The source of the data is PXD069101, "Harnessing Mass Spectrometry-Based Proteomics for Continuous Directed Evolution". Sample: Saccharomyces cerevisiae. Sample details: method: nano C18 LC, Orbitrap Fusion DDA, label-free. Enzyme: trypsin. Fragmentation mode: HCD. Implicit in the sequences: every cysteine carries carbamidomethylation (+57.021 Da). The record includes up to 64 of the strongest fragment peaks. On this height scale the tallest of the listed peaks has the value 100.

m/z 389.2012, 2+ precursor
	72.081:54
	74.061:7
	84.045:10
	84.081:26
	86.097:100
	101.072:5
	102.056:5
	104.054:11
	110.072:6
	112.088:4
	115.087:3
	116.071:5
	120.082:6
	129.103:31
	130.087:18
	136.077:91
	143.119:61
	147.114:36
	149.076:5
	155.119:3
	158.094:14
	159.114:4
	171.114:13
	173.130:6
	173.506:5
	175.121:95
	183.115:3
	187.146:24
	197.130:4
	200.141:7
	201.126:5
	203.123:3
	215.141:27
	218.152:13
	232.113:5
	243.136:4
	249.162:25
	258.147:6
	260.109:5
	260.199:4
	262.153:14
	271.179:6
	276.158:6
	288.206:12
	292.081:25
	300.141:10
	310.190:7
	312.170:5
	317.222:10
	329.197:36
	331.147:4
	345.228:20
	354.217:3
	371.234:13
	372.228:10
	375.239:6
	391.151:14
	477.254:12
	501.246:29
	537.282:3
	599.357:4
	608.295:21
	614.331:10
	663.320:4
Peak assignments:
  175.121 y1 +R
  329.197 y3 +GP
  501.246 y5 +GD
  614.331 y6 +L
  158.094 y1-NH3
  312.170 y3-NH3
  249.162 a2
  86.097 imm L/I
  112.088 imm R-NH3
  136.077 imm Y
Suggested sequence: YLGDGPR (90%)
Monoisotopic mass: 776.3817 Da; Precursor mass error: +7.9 ppm; Intensity explained: 39%; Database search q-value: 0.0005; Protein: 26S proteasome regulatory subunit 4 homolog (RPT2, P40327); Protein positions: 256-262; Neutral mass: 776.388 Da; Order not fixed by the main ion series: G3-D4, G5-P6